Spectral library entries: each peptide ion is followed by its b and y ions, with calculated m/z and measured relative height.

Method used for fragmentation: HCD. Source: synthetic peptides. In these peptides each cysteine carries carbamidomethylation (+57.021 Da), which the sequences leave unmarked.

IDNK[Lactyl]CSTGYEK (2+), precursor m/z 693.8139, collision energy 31
147.113 922 y1
229.118 725 b2
276.155 508 y2
343.161 219 b3
395.674 37 b6²⁺
422.679 7 y7²⁺
439.219 190 y3
474.708 19 b8²⁺
496.240 581 y4
543.277 425 b4
556.240 37 b9²⁺
579.758 6 y9²⁺
597.288 465 y5
620.761 7 b10²⁺
684.320 999 y6
948.409 15 b8
1111.472 143 b9

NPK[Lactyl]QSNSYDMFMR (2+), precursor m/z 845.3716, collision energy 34
175.119 292 y1
212.103 54 b2
306.159 139 y2
412.219 350 b3
453.228 116 y3
540.278 44 b4
584.268 576 y4
627.310 30 b5
699.295 153 y5
739.824 14 y11²⁺
788.350 143 y12²⁺
862.359 172 y6
949.391 286 y7
1063.434 276 y8
1150.466 999 y9
1278.524 921 y10
1478.640 276 y11

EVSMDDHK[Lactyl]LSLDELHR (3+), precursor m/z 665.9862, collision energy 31
156.593 45 y2²⁺
175.119 526 y1
213.135 67 y3²⁺
229.118 323 b2
277.656 17 y4²⁺
312.178 394 y2
316.150 115 b3
335.169 144 y5²⁺
391.711 46 y6²⁺
425.262 206 y3
435.227 98 y7²⁺
447.191 10 b4
507.713 14 b8²⁺
554.305 488 y4
562.218 3 b5
591.828 17 y9²⁺
607.772 17 b10²⁺
660.357 379 y10²⁺
664.314 3 b11²⁺
669.331 662 y5
717.870 175 y11²⁺
775.384 423 y12²⁺
782.416 301 y6
814.304 50 b7
840.904 230 y13²⁺
869.448 684 y7
884.420 999 y14²⁺
933.954 58 y15²⁺
982.532 370 y8
1014.420 35 b8
1127.504 4 b9
1182.648 211 y9
1214.536 77 b10
1319.707 8 y10
1434.734 4 y11
1549.760 6 y12

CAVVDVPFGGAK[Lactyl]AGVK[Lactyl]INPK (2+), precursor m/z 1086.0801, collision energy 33
147.113 92 y1
244.166 230 y2
358.208 247 y3
471.293 93 y4
671.409 240 y5
764.430 99 y14²⁺
770.477 62 y6
827.499 266 y7
898.536 235 y8
1098.652 97 y9
1226.710 89 y11
1283.732 203 y12
1527.853 999 y14
1741.948 75 y16

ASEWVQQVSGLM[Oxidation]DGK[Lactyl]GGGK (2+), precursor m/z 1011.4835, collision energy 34
147.113 829 y1
288.119 830 b3
318.177 999 y4
474.198 807 b4
575.315 862 y6
1007.483 858 y10
1094.515 675 y11

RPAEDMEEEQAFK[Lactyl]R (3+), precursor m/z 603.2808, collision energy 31
175.119 432 y1
254.161 88 b2
261.655 42 y3²⁺
285.138 51 b5²⁺
325.198 48 b3
361.203 12 y5²⁺
375.235 246 y2
415.179 88 b7²⁺
425.725 8 y6²⁺
454.241 118 b4
479.700 83 b8²⁺
522.303 723 y3
544.222 86 b9²⁺
569.268 650 b5
593.341 999 y4
608.251 38 b10²⁺
643.770 12 b11²⁺
700.308 486 b6
721.399 597 y5
829.351 636 b7
850.442 232 y6
958.393 431 b8
979.484 102 y7
1087.436 197 b9
1108.527 137 y8
1215.495 23 b10
1433.600 2 b12

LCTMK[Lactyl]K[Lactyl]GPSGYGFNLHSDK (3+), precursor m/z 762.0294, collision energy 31
147.113 146 y1
175.090 6 y3²⁺
262.140 164 y2
274.122 40 b2
300.161 93 y5²⁺
349.172 213 y3
353.667 16 b5²⁺
453.725 38 b6²⁺
459.227 69 y8²⁺
486.231 153 y4
530.762 999 b8²⁺
569.270 65 y10²⁺
574.278 24 b9²⁺
599.315 51 y5
602.789 10 b10²⁺
661.312 64 y12²⁺
689.823 175 y13²⁺
712.831 40 b12²⁺
713.358 76 y6
860.426 367 y7
906.442 34 b6
917.448 245 y8
955.459 57 y16²⁺
963.464 95 b7
1080.511 117 y9
1085.998 22 y18²⁺
1137.532 126 y10
1147.549 13 b9
1204.570 72 b10
1224.564 82 y11
1367.633 61 b11
1378.639 53 y13

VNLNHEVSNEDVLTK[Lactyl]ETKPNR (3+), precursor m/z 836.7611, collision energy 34
175.119 417 y1
214.119 277 b2
386.215 577 y3
472.762 122 y7²⁺
514.310 161 y4
523.285 411 y8²⁺
579.828 208 y9²⁺
615.357 540 y5
626.284 266 b11²⁺
707.347 159 b6
744.400 522 y6
806.416 275 b7
851.934 207 y14²⁺
893.448 90 b8
944.516 550 y7
965.989 112 y16²⁺
1034.519 94 y17²⁺
1045.564 999 y8
1136.533 99 b10
1158.648 550 y9
1251.560 476 b11
1350.628 227 b12
1372.743 126 y11
1463.713 121 b13

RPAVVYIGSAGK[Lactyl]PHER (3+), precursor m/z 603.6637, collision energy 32
175.119 408 y1
212.637 9 b4²⁺
269.640 352 y4²⁺
304.162 226 y2
343.703 51 b6²⁺
369.698 10 y5²⁺
398.209 29 y6²⁺
400.245 115 b7²⁺
424.267 104 b4
428.756 93 b8²⁺
441.220 27 y3
472.272 15 b9²⁺
505.754 855 y9²⁺
523.335 308 b5
538.273 885 y4
636.359 39 b12²⁺
686.398 490 b6
738.389 8 y5
753.415 12 b14²⁺
778.415 32 y14²⁺
795.411 448 y6
799.482 94 b7
856.504 114 b8
866.448 203 y7
943.536 93 b9
953.480 73 y8
1010.501 999 y9
1014.573 8 b10
1071.595 42 b11
1123.585 33 y10
1271.711 57 b12
1286.649 27 y11